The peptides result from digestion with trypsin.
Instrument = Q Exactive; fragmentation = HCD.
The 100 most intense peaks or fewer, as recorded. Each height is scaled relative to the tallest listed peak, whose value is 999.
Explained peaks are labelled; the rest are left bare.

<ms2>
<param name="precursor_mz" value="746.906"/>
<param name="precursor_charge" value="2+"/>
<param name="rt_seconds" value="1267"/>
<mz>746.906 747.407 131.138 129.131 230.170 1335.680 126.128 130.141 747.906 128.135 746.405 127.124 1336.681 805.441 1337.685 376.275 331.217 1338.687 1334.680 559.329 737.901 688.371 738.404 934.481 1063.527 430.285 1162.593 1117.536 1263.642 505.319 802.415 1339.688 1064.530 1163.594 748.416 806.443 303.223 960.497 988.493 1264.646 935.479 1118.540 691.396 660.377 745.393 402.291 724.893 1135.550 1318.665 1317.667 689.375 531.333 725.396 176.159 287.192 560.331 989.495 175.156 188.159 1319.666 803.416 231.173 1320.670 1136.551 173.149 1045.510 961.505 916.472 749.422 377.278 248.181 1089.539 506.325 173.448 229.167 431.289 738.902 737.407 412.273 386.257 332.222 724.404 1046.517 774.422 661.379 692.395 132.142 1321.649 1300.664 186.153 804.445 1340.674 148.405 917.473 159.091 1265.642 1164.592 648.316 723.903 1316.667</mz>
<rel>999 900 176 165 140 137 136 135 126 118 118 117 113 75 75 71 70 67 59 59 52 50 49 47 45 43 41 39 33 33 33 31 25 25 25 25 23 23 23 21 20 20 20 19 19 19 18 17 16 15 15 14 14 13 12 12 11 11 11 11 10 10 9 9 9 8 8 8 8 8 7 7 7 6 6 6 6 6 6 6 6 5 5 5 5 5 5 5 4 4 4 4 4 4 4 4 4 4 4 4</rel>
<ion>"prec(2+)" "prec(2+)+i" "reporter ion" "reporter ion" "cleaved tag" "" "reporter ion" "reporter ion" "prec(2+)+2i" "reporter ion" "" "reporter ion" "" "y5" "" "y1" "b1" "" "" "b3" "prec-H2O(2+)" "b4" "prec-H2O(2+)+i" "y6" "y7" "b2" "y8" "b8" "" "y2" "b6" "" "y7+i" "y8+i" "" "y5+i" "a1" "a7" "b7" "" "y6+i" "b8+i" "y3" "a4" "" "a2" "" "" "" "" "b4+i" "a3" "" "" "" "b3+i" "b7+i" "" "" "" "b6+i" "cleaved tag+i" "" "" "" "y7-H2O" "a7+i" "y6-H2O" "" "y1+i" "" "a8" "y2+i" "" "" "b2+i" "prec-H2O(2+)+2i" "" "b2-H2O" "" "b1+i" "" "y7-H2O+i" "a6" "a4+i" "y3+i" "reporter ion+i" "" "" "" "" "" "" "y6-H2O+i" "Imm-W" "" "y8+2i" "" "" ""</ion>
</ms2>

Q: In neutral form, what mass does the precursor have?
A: Evaluating 2 × (m/z − 1.00728) gives 1491.797 Da.

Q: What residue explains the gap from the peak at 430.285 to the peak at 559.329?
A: Gap of 129.044 observed, consistent with residue mass 129.043 for glutamate (E).

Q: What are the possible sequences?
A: [+229.1629]-TVEEGGWEK[+229.1629]
ID confidence: 99%
Could also be: none close

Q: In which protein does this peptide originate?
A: Thiocyanate methyltransferase 1 (HOL1, Q0WP12), residues 30 to 38; it is shared, with other genes numbering 1.

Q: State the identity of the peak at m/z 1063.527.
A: For m/z 1063.527, the assignment is y7: the last 7 residues (EEGGWEK), charge 1+.